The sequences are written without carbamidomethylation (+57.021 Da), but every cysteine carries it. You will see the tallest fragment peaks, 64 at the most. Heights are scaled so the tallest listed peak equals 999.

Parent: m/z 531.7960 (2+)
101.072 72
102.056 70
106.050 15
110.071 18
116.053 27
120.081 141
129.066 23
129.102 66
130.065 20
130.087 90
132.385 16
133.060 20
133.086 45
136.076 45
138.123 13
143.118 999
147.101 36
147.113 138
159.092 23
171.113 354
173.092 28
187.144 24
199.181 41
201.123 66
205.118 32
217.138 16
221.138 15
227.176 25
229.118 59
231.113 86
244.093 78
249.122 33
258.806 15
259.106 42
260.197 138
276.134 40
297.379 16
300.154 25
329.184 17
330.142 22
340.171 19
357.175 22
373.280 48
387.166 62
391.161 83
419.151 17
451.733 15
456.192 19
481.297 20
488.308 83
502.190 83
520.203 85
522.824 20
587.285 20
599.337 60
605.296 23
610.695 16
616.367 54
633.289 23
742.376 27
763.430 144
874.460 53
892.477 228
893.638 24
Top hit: GIENFELIK
Confidence in the match: low, 45%
Alternative assignments: GIENFELLK (low, 45%); GIEFNELIK (very low, 5%)
Neutral mass: 1061.577 Da
Identified fragments (best match):
101.072 72 ?
102.056 70 E immonium
106.050 15 ?
110.071 18 ?
116.053 27 ?
120.081 141 F immonium
129.066 23 ?
129.102 66 y1-H2O
130.065 20 ?
130.087 90 y1-NH3
132.385 16 ?
133.060 20 ?
133.086 45 ?
136.076 45 ?
138.123 13 ?
143.118 999 a2
147.101 36 ?
147.113 138 y1
159.092 23 ?
171.113 354 b2
173.092 28 ?
187.144 24 ?
199.181 41 internal LI-CO
201.123 66 ?
205.118 32 ?
217.138 16 ?
221.138 15 ?
227.176 25 internal LI
229.118 59 ?
231.113 86 ?
244.093 78 internal EN
249.122 33 ?
258.806 15 ?
259.106 42 ?
260.197 138 y2
276.134 40 ?
297.379 16 ?
300.154 25 b3
329.184 17 ?
330.142 22 ?
340.171 19 ?
357.175 22 internal IEN
373.280 48 y3
387.166 62 ?
391.161 83 internal ENF
419.151 17 ?
451.733 15 ?
456.192 19 ?
481.297 20 ?
488.308 83 ?
502.190 83 ?
520.203 85 internal ENFE
522.824 20 ?
587.285 20 ?
599.337 60 ?
605.296 23 ?
610.695 16 ?
616.367 54 ?
633.289 23 ?
742.376 27 ?
763.430 144 y6
874.460 53 y7-H2O
892.477 228 y7
893.638 24 ?

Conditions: Peptides were generated by digestion with trypsin. Instrument: Q Exactive HF; fragmentation: HCD.